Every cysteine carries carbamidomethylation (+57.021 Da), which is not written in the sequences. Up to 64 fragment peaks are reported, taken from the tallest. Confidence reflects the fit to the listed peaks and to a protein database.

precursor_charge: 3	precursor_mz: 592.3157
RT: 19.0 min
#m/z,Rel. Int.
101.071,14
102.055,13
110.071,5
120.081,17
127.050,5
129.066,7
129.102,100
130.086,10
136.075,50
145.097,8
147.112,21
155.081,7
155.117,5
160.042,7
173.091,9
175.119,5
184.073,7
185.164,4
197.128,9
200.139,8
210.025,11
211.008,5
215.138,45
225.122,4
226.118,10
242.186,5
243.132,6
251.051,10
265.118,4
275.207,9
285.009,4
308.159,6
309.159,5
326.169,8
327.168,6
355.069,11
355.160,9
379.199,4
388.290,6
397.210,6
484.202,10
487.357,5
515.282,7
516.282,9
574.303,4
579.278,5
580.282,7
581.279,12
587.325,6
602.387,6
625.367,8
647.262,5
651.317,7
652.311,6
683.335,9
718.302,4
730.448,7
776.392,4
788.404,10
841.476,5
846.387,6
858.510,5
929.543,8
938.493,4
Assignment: KAPGAEEYAQQDVLKK (confident, 99%)
Chemical formula: C78H127N21O26
Mass error: -0.5 ppm
Cleavages seen: 10 of 15
Residues whose order the peaks leave open: K1-A2, P3-E7
Interpreted peaks: y1 (147.112), y2 (275.207), y3 (388.290), y4 (487.357), y5 (602.387), y6 (730.448), y7 (858.510), y8 (929.543), y14^2 (788.404), b2 (200.139), b7 (683.335), b8 (846.387), y1-18 (129.102), y1-17 (130.086), y7-17 (841.476), internal-APG (226.118), internal-PGAE (355.160), internal-PGAEE (484.202), internal-PGAEEY (647.262), Imm-Q (101.071), Imm-E (102.055), Imm-Y (136.075)

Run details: Sample from Homo sapiens. The fragments were produced by HCD.